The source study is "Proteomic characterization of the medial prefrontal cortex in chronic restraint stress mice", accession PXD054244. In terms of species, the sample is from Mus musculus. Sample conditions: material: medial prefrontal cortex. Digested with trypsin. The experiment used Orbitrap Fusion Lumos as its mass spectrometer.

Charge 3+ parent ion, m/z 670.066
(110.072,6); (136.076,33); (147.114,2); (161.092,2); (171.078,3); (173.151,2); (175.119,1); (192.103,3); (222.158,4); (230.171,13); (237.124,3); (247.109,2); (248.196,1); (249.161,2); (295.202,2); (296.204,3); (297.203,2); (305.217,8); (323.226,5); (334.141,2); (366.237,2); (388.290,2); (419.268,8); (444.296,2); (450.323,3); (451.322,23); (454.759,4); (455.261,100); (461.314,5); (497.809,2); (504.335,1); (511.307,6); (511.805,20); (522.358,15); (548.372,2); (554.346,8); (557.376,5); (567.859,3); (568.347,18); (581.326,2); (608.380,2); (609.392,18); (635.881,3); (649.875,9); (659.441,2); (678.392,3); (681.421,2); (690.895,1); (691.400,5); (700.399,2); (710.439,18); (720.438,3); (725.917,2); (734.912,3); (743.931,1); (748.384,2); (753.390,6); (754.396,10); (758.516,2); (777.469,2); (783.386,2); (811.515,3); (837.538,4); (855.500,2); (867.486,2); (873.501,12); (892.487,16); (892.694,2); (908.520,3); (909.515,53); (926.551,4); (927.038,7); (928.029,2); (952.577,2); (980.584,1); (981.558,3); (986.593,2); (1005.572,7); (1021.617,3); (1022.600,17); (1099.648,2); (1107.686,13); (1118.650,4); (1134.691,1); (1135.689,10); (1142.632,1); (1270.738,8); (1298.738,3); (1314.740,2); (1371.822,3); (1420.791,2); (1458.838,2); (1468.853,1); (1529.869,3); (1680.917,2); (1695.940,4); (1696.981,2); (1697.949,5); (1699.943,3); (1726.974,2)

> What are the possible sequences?
- [+304.2071]-RIYGDIIYTSAK[+304.2071]: almost certain

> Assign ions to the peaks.
136.076 imm. Y | 305.217 whole tag | 451.322 y_1 | 455.261 b_5(2+) | 461.314 b_1 | 511.805 b_6(2+) | 522.358 y_2 | 557.376 b_2-NH3 | 568.347 b_7(2+) | 609.392 y_3 | 649.875 b_8(2+) | 691.400 b_9-H2O(2+) | 700.399 b_9(2+) | 710.439 y_4 | 720.438 b_3-NH3 | 734.912 b_10-H2O(2+) | 777.469 b_4-NH3 | 855.500 y_5-H2O | 873.501 y_5 | 892.487 b_5-NH3 | 909.515 b_5 | 986.593 y_6 | 1005.572 b_6-NH3 | 1022.600 b_6 | 1107.686 a_7 | 1118.650 b_7-NH3 | 1135.689 b_7 | 1298.738 b_8 | 1529.869 y_11-H2O

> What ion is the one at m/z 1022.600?
m/z 1022.600 = b_6; the first 6 residues (RIYGDI), charge 1+.

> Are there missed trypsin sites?
Cleavage did not occur after R1; the total is 1.

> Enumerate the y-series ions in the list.
y1, y2, y3, y4, y5 and y6.